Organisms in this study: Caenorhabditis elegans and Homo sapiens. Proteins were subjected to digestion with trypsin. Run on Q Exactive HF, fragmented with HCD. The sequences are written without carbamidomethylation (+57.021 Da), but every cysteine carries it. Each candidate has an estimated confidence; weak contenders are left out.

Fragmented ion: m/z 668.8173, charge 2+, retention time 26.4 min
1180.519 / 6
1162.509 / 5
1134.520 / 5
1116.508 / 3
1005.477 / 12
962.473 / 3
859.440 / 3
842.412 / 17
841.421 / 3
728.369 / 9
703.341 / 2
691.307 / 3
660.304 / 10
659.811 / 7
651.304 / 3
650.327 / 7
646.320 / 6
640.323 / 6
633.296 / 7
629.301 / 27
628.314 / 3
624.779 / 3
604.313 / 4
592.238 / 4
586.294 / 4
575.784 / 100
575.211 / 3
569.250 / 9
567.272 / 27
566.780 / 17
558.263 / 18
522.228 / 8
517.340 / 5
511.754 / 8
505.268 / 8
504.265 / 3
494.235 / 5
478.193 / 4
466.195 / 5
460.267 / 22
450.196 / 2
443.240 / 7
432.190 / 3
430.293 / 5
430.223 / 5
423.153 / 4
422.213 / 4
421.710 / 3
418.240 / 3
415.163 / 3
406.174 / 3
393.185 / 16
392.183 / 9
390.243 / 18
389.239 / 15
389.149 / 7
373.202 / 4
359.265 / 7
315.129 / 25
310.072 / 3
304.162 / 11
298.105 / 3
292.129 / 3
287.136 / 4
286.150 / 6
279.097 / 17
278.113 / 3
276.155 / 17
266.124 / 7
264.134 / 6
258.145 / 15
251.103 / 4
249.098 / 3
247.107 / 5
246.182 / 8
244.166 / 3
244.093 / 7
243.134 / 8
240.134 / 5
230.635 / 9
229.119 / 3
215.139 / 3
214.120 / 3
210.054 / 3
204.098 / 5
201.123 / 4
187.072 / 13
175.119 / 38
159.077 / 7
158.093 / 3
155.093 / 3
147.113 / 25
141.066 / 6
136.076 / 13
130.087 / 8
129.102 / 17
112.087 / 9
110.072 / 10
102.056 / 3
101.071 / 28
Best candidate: ADQYNVADRER (confidence 99%)
Modifications: none | Theoretical neutral mass: 1335.6167 Da | Cleavages seen: 9 of 10 | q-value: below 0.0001 | Organism: Caenorhabditis elegans | Measured neutral mass: 1335.620 Da
Assignments:
y1	175.119
y2	304.162
y3	460.267
y5	646.320
y6 2+	373.202
y7	859.440
y7 2+	430.223
y8 2+	511.754
y9 2+	575.784
y10 2+	633.296
b2	187.072
b3	315.129
b4	478.193
b5	592.238
b6	691.307
b10	1162.509
y1-NH3	158.093
y2-H2O	286.150
y3-NH3	443.240
y4-NH3	558.263
y5-H2O	628.314
y5-NH3	629.301
y6-NH3	728.369
y7-H2O	841.421
y7-NH3	842.412
y7-NH3 2+	421.710
y8-NH3	1005.477
y9-H2O 2+	566.780
y9-NH3 2+	567.272
y10-NH3 2+	624.779
b3-NH3	298.105
b5-NH3	575.211
a2	159.077
a3	287.136
a4	450.196
a10	1134.520
precursor-H2O 2+	659.811
precursor-NH3 2+	660.304
internal-NV	214.120
internal-DQ	244.093
internal-QY-CO	264.134
internal-YN	278.113
internal-QY	292.129
internal-QYN	406.174
Q immonium	101.071
E immonium	102.056
R-NH3 immonium	112.087
Y immonium	136.076